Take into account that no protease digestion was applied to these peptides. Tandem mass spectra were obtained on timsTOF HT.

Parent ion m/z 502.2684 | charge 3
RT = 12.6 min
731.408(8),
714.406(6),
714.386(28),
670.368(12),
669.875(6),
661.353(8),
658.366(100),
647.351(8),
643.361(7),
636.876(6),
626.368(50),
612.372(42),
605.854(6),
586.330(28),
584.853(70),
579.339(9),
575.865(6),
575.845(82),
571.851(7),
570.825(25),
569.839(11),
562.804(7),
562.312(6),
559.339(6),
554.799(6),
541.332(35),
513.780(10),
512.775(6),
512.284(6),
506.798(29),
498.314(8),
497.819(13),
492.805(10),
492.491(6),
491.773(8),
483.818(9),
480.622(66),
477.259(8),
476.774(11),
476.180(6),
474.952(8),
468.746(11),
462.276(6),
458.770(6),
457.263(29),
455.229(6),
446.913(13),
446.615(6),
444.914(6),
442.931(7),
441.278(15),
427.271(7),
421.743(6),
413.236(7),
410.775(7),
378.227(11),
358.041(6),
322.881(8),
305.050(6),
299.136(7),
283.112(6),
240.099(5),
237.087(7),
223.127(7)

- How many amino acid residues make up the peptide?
  Residue count: 13.

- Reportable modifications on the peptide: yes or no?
  No modifications to list.

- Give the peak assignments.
  y2 +SM = 237.087, b5 = 586.330, b6 +Q = 714.386, b7(2+) +K = 421.743, b8(2+) +A = 457.263, b9(2+) +V = 506.798, b10(2+) +Q = 570.825, y4-NH3 = 476.180, b4-H2O = 455.229, b7-NH3(2+) = 413.236, b10-NH3(2+) = 562.312

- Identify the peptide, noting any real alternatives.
  TRQSLQKAVQQSM - 99%

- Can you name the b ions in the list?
  b5, b6, b7, b8, b9 and b10.

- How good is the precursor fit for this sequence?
  Error +0.4 ppm vs. calculated m/z 502.2682.

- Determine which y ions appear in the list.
  y2.

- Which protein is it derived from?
  Tax1-binding protein 3 (Tax1bp3, Q9DBG9), residues 110 to 122.